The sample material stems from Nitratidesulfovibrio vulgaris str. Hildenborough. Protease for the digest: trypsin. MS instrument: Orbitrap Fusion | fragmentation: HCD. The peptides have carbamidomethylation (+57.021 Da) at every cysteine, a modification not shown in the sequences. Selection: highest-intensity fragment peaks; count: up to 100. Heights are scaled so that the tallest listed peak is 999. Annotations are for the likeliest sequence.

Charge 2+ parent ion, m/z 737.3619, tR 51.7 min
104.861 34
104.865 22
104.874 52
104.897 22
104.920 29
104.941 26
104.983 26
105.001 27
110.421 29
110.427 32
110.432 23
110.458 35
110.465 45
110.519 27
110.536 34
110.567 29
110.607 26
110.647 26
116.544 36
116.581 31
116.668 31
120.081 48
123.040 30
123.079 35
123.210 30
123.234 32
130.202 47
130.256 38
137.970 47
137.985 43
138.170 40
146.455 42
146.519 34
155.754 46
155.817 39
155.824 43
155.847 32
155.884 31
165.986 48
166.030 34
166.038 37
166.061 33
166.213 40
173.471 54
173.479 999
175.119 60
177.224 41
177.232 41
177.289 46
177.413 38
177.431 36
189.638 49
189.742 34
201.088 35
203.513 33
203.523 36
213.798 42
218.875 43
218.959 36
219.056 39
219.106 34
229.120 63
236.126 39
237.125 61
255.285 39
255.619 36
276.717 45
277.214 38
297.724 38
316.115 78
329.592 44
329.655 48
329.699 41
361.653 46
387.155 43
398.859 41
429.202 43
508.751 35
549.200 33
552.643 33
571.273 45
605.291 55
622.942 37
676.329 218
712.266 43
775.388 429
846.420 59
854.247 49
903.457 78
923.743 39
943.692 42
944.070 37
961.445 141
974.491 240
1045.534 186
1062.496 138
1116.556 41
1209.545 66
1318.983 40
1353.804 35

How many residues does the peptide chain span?
The peptide has 14 residues.

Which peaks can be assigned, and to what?
175.12 = y1; 229.12 = b2; 316.12 = DEA internal; 387.16 = DEAA internal; 429.20 = b4; 571.27 = b6; 605.29 = y5; 676.33 = y6; 775.39 = y7; 903.46 = y8; 974.49 = y9; 1045.53 = y10; 1116.56 = y11

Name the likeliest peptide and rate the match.
LDEAAAQVASDLDR 99%

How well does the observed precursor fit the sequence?
Calc. m/z 737.3626, error -1.0 ppm.